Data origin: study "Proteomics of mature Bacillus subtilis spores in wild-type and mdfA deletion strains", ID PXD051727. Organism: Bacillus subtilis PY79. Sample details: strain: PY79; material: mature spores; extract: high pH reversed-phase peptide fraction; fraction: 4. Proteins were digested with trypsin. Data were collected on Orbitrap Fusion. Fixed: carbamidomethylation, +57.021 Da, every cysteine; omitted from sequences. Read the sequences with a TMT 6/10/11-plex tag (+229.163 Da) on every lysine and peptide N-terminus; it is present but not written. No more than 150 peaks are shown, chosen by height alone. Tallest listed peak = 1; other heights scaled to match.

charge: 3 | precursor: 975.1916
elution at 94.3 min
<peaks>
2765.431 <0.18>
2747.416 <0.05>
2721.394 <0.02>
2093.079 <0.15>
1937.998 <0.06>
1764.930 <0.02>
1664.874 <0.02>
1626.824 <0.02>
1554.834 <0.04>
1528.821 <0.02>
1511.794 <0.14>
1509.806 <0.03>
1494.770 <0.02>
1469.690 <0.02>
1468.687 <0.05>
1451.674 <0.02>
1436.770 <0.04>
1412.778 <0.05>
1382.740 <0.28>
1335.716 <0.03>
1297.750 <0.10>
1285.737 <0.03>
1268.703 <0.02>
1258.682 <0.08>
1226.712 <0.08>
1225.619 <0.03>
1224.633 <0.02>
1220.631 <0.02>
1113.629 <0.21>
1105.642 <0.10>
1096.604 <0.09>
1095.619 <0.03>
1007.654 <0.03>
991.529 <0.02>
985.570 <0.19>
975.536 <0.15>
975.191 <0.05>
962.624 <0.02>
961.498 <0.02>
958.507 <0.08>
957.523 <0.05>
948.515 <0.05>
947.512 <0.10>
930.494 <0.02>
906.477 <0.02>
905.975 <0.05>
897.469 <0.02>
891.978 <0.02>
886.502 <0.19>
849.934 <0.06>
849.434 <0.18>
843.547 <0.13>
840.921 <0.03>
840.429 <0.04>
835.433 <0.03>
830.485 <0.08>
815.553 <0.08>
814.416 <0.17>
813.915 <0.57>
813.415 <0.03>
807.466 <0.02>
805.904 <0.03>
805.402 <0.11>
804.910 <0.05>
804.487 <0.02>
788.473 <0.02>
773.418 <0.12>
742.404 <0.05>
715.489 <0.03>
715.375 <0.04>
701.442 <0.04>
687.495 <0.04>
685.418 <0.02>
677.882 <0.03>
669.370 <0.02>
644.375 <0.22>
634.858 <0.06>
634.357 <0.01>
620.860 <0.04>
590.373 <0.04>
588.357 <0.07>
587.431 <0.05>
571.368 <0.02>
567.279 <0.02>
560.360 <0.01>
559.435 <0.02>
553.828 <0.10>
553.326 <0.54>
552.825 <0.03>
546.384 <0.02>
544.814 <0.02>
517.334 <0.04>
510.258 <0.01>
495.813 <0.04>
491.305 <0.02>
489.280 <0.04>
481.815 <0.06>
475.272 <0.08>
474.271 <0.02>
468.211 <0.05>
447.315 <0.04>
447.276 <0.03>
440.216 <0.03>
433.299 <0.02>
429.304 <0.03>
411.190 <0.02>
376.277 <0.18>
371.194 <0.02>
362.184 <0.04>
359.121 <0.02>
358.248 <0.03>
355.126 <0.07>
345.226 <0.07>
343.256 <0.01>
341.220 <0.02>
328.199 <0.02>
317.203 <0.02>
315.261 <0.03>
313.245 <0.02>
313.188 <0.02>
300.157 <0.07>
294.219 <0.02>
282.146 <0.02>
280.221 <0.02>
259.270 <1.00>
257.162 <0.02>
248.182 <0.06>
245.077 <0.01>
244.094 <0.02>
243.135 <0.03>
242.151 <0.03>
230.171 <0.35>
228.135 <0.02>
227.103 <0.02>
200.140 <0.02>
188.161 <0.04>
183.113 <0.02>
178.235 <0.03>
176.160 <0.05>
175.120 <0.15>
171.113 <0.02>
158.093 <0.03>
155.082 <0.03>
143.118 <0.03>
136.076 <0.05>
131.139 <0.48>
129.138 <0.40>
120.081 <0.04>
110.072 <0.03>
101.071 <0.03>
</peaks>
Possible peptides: {"KQQFDYNEDAIQVLEGLEAVR": 0.99}
Modified residues: only the fixed ones
Molecular formula: C124[13C]8H209N31[15N]2O41
Monoisotopic mass: 2922.5493 Da
Explained intensity: 60%
Bond coverage: 18 of 20
Organism: Bacillus subtilis
Measured neutral mass: 2922.553 Da
Interpreted peaks: 101.071 -> imm. Q, 120.081 -> imm. F, 129.138 -> tag reporter, 131.139 -> tag reporter, 136.076 -> imm. Y, 143.118 -> int. GL-CO, 158.093 -> y1-NH3, 171.113 -> int. GL, 175.120 -> y1, 200.140 -> int. QV-CO, 228.135 -> int. QV, 230.171 -> intact tag, 242.151 -> int. IQ, 243.135 -> int. LE, 244.094 -> int. NE, 245.077 -> int. ED, 257.162 -> y2-NH3, 294.219 -> b1(2+), 300.157 -> int. DAI, 313.188 -> int. AIQ, 328.199 -> y3-NH3, 341.220 -> int. IQV, 345.226 -> y3, 358.248 -> b2(2+), 359.121 -> int. NED, 371.194 -> int. GLEA, 474.271 -> y4, 495.813 -> b4(2+), 544.814 -> b5-NH3(2+), 553.326 -> b5(2+), 553.828 -> b5(2+) M+1, 559.435 -> a1, 587.431 -> b1, 634.858 -> b6(2+), 644.375 -> y6, 687.495 -> a2, 715.489 -> b2, 773.418 -> y7, 804.910 -> b9-H2O(2+), 805.402 -> b9-NH3(2+), 805.904 -> b9-NH3(2+) M+1, 813.915 -> b9(2+), 814.416 -> b9(2+) M+1, 815.553 -> a3, 840.429 -> b10-H2O(2+), 843.547 -> b3, 849.434 -> b10(2+), 849.934 -> b10(2+) M+1, 886.502 -> y8, 897.469 -> b11-NH3(2+), 905.975 -> b11(2+), 906.477 -> b11(2+) M+1, 961.498 -> b12-NH3(2+), 975.191 -> precursor(3+), 985.570 -> y9, 1095.619 -> y10-H2O, 1096.604 -> y10-NH3, 1105.642 -> b5, 1113.629 -> y10, 1226.712 -> y11, 1268.703 -> b6, 1297.750 -> y12, 1382.740 -> b7, 1412.778 -> y13, 1494.770 -> b8-NH3, 1511.794 -> b8, 1626.824 -> b9